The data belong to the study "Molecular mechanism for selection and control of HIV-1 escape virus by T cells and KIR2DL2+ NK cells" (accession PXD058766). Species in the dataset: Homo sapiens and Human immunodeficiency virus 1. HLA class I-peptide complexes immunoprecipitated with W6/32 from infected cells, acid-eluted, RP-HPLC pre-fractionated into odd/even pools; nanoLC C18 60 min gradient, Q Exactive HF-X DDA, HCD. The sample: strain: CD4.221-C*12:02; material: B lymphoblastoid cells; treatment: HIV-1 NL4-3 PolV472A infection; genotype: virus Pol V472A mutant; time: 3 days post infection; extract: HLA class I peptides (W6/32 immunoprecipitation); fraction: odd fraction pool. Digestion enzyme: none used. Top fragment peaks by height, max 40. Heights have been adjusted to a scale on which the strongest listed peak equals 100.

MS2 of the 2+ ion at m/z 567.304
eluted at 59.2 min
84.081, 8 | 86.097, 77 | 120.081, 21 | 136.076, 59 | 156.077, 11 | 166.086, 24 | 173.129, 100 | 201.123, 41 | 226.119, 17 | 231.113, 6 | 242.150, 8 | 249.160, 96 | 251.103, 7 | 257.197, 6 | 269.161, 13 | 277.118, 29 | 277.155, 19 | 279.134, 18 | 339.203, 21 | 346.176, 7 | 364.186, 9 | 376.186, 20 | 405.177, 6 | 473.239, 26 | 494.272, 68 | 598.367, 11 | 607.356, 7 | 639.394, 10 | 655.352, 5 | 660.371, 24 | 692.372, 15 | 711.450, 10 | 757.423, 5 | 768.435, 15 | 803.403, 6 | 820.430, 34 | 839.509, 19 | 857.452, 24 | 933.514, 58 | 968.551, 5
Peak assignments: 249.160: a2, 86.097: immonium L/I, 494.272: y4, 136.076: immonium Y, 857.452: y7, 339.203: int(IPQ), 277.155: b2, 226.119: int(PQ), 269.161: y2, 156.077: y1, 364.186: b3, 242.150: int(QI), 346.176: b3-H2O, 607.356: y5, 251.103: int(SY)
Top candidate: YISYIPQIH (prob. 99%)
Elemental formula: C55H80N12O14
Matched intensity: 46%
Backbone bonds with an ion: 6 of 8
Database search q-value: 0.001
Protein: Ataxin-2-like protein (ATXN2L, Q8WWM7)
Species: Homo sapiens
Probably co-isolated: SIIQRIQEF, charge 2, m/z 567.32; its peaks: 166.086: y1, 201.123: b2, 598.367: b5, 692.372: y5, 711.450: b6, 820.430: y6, 839.509: b7, 933.514: y7, 968.551: b8